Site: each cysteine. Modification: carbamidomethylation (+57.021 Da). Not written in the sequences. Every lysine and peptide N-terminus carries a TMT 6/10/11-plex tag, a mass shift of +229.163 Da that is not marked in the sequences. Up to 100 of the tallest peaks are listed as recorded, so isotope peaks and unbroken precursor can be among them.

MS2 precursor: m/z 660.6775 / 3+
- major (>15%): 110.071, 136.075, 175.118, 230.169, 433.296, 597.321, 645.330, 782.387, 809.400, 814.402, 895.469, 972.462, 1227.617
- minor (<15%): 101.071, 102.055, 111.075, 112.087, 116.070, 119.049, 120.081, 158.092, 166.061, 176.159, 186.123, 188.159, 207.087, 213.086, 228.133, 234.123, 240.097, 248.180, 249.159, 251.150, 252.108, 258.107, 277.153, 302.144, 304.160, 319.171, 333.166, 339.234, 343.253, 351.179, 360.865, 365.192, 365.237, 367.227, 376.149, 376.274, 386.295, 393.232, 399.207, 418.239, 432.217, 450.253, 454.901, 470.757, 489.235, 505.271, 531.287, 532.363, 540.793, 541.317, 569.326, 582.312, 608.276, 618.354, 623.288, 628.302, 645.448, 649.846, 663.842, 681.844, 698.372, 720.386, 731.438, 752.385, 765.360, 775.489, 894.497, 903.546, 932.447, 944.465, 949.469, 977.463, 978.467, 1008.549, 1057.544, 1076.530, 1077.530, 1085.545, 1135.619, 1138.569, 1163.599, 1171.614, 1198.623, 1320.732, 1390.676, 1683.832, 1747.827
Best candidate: YGFPDYIIHNVQER
Confidence in the match: very high
PTMs: only the fixed ones | Monoisotopic mass: 1979.0104 Da | Error: +0.1 ppm | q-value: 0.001 | From protein: Probable ATP-dependent RNA helicase DDX52 (NEMVEDRAFT_v1g116885, A7SFZ1) | Protein positions: 52-65 | Residues the ladder does not order: P4-D5
Annotated peaks: 101.071 Imm-Q, 102.055 Imm-E, 110.071 Imm-H, 111.075 Imm-H isotope, 112.087 Imm-R-NH3, 120.081 Imm-F, 136.075 Imm-Y, 158.092 y1-NH3, 175.118 y1, 213.086 internal PD, 228.133 internal VQ, 230.169 whole tag, 240.097 internal QE-H2O, 249.159 internal YI-CO, 251.150 internal IH, 252.108 internal HN, 258.107 internal QE, 277.153 internal YI, 304.160 y2, 351.179 internal HNV, 365.192 internal IHN, 365.237 a1, 376.149 internal PDY, 393.232 b1, 432.217 y3, 450.253 b2, 489.235 internal PDYI, 531.287 y4, 569.326 a3, 597.321 b3, 628.302 y5-NH3, 645.330 y5, 765.360 y6-NH3, 782.387 y6, 809.400 b5, 895.469 y7, 944.465 a6, 972.462 b6, 1008.549 y8, 1085.545 b7, 1171.614 y9, 1198.623 b8

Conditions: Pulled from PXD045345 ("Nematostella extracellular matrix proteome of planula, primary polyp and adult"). The sample is from Nematostella vectensis. The sample: material: decellularized mesoglea (extracellular matrix). Digestion was done with trypsin. Data acquired on Q Exactive.